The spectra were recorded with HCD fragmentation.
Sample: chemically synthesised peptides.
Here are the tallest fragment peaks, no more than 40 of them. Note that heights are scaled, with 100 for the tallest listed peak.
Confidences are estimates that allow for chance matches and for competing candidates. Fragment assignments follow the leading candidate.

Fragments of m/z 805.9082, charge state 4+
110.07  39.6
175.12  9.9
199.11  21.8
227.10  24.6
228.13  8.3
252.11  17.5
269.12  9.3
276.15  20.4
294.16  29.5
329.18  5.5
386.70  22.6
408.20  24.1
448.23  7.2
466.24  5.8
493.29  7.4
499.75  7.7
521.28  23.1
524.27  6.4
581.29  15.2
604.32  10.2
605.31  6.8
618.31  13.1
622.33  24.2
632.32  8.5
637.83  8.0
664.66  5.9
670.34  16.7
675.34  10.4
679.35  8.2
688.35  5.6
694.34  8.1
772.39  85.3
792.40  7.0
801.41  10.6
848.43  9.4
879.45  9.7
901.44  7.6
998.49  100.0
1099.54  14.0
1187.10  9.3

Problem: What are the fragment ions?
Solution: 175.12 -> y1; 675.34 -> y6; 772.39 -> y7; 386.70 -> y7++; 901.44 -> y8; 998.49 -> y9; 499.75 -> y9++; 1099.54 -> y10; 1187.10 -> y22++; 294.16 -> b3; 408.20 -> b4; 521.28 -> b5; 622.33 -> b6; 848.43 -> b8; 801.41 -> b15++; 879.45 -> b17++; 632.32 -> b18+++; 670.34 -> b19+++; 276.15 -> b3-H2O; 604.32 -> b6-H2O; 792.40 -> b15-H2O++; 493.29 -> a5; 199.11 -> TP internal; 227.10 -> PE internal; 228.13 -> NL internal; 252.11 -> HN internal; 269.12 -> PGN internal; 329.18 -> NLT internal; 466.24 -> HNLT internal; 110.07 -> immonium H

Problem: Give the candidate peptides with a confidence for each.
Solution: GVHNLTPEPGNVTERGVHNLTPEPGNVTER
Assignment confidence: 0.99

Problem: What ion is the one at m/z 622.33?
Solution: At m/z 622.33 the ion is b6, which denotes the first 6 residues (GVHNLT), charge 1+.